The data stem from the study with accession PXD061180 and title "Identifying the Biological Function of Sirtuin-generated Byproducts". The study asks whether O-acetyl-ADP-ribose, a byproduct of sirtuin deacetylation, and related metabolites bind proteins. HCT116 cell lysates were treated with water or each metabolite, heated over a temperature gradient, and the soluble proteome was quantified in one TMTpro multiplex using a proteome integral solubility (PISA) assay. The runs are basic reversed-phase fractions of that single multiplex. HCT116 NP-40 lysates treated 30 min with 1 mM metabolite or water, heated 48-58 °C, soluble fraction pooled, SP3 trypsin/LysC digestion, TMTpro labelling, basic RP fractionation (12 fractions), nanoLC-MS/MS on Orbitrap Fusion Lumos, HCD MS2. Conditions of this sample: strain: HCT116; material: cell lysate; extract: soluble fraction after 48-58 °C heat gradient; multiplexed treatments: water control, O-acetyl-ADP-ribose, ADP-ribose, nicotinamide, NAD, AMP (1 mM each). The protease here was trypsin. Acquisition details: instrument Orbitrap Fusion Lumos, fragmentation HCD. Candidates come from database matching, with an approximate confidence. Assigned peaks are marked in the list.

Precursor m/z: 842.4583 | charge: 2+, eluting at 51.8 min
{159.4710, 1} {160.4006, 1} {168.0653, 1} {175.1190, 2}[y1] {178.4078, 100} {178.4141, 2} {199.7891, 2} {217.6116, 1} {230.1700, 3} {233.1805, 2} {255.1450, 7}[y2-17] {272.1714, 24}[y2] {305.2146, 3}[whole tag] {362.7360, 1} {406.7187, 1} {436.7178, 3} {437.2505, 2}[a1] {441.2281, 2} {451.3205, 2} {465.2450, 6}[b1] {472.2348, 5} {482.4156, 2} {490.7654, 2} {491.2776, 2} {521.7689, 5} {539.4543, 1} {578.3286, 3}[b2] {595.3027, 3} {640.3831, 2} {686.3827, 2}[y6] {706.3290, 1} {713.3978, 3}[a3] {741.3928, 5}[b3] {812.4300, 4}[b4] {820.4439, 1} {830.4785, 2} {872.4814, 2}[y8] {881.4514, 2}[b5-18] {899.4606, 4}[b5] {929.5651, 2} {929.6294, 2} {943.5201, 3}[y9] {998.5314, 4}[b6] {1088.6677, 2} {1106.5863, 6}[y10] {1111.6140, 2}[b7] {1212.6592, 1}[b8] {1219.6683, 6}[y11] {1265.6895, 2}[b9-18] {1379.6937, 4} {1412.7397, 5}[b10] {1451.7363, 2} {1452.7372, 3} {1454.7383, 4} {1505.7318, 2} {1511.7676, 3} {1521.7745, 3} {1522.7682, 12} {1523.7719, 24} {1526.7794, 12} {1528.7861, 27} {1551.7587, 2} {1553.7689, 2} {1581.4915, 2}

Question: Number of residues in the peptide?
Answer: It has 12 residues.

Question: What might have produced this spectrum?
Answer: (tmtpro)-C(cam)LYASVLTAQ(deam)PR, probability 99%

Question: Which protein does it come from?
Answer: Elongation factor 2 (EEF2, P13639), residues 728 to 739.

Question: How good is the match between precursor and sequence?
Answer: From the calculated m/z, 842.4566, an error of +2.0 ppm follows.

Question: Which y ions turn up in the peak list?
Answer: y1, y2, y6, y8, y9, y10 and y11.

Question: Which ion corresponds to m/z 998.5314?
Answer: That's b6 at m/z 998.5314, in other words the first 6 residues (CLYASV), charge 1+.